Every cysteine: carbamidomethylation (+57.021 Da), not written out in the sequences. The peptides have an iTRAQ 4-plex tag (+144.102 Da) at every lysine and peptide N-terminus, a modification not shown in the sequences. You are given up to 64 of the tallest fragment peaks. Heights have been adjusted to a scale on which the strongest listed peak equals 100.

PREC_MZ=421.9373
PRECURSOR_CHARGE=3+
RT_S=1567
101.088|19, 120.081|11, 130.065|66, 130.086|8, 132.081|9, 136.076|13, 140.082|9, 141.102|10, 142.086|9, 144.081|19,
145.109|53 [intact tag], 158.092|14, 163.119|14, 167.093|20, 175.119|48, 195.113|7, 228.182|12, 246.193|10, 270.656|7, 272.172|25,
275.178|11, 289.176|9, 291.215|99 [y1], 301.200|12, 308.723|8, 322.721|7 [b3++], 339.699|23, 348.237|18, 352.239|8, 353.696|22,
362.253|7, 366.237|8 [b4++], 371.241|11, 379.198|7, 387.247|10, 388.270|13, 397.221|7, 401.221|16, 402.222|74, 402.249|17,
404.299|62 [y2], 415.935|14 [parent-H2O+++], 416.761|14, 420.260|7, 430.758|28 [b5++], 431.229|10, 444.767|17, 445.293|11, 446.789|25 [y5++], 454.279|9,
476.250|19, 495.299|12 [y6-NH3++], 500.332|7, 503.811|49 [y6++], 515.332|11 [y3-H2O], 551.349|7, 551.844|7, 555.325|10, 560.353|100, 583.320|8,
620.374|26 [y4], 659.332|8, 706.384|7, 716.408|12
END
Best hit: LNKSELK (confidence 99%)
Modified residues: only the fixed ones
Monoisotopic mass: 1262.7924 Da
Precursor error: -1.8 ppm
Share of listed intensity explained: 31%
Backbone bonds with an ion: 6 of 6
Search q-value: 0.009
Protein's organism: Homo sapiens
Precursor neutral mass: 1262.790 Da

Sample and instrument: The sample under study is from Homo sapiens. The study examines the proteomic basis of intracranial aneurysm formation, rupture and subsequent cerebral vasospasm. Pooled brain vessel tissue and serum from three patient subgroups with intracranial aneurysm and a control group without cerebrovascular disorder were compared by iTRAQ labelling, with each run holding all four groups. Experimental condition: material: brain vessel tissue; groups in itraq mix: control and three intracranial aneurysm subgroups (pooled). Enzyme used for proteolysis: trypsin. Spectra were acquired by HCD fragmentation; the instrument was LTQ Orbitrap.